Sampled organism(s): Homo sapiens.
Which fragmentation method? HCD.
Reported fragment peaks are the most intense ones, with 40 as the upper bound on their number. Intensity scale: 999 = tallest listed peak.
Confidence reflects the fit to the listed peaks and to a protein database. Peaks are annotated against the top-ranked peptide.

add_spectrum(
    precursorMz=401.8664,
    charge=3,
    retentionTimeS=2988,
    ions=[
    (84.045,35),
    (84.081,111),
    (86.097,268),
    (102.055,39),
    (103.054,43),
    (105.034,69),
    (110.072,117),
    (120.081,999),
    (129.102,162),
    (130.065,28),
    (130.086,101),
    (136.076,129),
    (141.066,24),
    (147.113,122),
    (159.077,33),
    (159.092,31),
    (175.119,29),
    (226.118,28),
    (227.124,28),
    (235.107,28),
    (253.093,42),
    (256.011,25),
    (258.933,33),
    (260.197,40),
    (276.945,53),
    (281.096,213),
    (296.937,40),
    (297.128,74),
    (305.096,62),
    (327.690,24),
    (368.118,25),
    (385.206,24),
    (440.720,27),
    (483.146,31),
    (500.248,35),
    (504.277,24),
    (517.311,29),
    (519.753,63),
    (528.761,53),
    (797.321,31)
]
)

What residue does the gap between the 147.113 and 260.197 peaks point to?
The observed gap, 113.084, agrees with the residue mass of leucine or isoleucine (L/I), 113.084.

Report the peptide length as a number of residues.
10 residues in total.

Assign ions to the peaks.
147.113 y1 +K; 260.197 y2 +I; 517.311 y4 +AW; 327.690 y5^2 +H; 385.206 y6^2 +D; 500.248 y8^2 +TE; 528.761 y9^2 +G; 129.102 y1-18; 130.086 y1-17; 440.720 y7-18^2; 519.753 y9-18^2; 141.066 internal GT-18; 159.077 internal GT; 253.093 internal DH; 84.045 immonium E-18; 84.081 immonium K-17; 86.097 immonium L/I; 102.055 immonium E; 110.072 immonium H; 120.081 immonium F; 159.092 immonium W

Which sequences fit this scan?
FGTEDHAWIK (99%)

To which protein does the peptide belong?
Cytokine-like nuclear factor N-PAC (GLYR1, Q49A26), residues 47 to 56.

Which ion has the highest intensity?
m/z 120.081 is assigned as immonium F, that is, the immonium ion of phenylalanine.